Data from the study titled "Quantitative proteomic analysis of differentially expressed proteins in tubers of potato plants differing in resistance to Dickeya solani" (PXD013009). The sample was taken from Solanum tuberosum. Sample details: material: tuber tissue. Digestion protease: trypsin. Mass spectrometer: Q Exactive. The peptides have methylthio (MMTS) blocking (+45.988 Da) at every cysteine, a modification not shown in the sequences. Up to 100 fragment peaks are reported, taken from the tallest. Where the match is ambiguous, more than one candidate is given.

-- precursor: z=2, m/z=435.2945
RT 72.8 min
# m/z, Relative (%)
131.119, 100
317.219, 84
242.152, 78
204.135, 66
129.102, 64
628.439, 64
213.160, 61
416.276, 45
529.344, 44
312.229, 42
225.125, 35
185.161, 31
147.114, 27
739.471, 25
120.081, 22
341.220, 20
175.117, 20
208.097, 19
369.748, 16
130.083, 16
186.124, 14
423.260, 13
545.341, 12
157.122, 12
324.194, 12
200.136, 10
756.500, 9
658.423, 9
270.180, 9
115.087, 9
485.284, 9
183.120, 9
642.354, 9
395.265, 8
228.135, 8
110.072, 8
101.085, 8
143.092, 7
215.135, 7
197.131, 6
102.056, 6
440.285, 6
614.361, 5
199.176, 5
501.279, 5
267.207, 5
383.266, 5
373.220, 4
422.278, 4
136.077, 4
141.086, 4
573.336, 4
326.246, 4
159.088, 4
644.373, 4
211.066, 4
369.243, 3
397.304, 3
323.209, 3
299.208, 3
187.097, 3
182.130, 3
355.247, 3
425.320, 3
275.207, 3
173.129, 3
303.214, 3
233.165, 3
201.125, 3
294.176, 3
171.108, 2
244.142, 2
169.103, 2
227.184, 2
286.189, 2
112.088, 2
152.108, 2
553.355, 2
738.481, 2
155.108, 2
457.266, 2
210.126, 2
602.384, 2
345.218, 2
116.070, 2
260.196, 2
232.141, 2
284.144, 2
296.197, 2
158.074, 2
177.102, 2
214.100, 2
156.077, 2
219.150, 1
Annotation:
317.219 → y3
242.152 → b2
204.135 → y2
129.102 → y1-H2O
628.439 → y6
312.229 → VLV internal
225.125 → b2-NH3
147.114 → y1
739.471 → y7-NH3
341.220 → b3
186.124 → y2-H2O
324.194 → b3-NH3
200.136 → y4-NH3^2
756.500 → y7
270.180 → VLG internal
440.285 → QVLV internal
383.266 → LVLG internal
326.246 → LVL internal
323.209 → b3-H2O
299.208 → y3-H2O
Peptide: LQVLVLGK (confidence 0.98)
Modifications: none | Molecular formula: C41H76N10O10 | Monoisotopic mass: 868.5746 Da | Share of listed intensity explained: 47% | Backbone bonds with an ion: 6 of 7 | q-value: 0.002 | Measured neutral mass: 868.574 Da | Residues whose order the peaks leave open: L4-V5